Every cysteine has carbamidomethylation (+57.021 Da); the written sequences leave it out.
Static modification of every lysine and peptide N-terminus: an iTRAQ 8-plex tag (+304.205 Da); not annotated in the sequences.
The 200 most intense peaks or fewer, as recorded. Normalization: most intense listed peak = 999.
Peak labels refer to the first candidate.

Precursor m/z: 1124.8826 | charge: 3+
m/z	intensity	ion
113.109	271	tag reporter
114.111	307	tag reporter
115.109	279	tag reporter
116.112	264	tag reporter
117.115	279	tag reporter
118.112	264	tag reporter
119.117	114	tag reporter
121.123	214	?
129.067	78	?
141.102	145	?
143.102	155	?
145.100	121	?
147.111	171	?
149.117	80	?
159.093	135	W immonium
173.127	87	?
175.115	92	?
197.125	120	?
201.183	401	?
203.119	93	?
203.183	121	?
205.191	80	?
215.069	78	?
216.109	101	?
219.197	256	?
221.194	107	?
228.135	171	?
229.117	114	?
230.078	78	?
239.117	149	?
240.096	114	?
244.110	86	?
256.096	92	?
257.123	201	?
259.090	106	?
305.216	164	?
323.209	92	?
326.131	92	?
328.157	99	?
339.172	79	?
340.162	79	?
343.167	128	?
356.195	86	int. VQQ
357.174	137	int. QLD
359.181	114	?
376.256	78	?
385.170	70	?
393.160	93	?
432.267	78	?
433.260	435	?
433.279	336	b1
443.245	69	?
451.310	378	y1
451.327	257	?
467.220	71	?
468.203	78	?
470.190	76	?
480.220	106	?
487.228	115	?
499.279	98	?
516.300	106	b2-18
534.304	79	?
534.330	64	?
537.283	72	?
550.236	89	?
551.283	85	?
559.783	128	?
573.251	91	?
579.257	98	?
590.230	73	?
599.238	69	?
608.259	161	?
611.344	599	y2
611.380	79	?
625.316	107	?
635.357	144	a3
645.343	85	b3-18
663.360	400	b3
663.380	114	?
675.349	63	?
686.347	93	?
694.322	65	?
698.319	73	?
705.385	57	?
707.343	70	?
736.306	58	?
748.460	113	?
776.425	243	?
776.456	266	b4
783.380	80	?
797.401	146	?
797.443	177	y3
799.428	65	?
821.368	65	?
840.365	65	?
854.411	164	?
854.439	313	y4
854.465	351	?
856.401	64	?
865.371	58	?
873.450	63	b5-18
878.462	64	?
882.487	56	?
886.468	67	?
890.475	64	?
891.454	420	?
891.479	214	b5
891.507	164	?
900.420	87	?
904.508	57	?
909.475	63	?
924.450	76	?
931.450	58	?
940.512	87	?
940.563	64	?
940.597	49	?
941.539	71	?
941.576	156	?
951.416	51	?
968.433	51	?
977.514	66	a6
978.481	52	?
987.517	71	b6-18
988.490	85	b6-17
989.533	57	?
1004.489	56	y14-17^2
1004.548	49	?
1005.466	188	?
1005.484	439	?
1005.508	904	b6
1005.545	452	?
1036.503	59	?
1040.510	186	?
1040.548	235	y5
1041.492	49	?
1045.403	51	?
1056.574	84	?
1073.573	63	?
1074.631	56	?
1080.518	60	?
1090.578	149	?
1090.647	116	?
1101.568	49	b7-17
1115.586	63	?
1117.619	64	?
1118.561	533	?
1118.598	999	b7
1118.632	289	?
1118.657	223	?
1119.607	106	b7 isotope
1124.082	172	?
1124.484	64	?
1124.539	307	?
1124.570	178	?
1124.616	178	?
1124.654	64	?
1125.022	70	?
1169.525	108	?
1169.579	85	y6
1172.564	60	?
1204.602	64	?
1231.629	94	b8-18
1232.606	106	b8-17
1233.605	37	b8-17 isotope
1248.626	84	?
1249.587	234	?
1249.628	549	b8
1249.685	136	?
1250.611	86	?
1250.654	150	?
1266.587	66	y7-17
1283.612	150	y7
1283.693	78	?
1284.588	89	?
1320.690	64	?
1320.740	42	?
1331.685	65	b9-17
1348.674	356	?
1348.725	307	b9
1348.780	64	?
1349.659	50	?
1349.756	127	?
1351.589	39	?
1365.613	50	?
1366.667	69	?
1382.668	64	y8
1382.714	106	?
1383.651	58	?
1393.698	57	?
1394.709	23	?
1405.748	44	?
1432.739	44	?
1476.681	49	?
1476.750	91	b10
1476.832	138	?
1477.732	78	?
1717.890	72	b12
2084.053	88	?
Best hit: QTEIDNLMVQQLDGTVNEWGWCK
How sure: 99%
Molecular formula: C133[13C]14H230N38[15N]2O46S2; Precursor error: -14.2 ppm; Explained intensity: 35%; Bonds covered: 18 of 22; Order taken from the database: T2-E3, Q11-L12, D13-T15

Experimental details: Species: Arachis hypogaea. The sample: run type: fraction series; material: shell; extract: high-pH reversed-phase peptide fraction; itraq channels: mixed treatment conditions. The enzyme used for digestion was trypsin. Mass spectrometer used: TripleTOF 5600.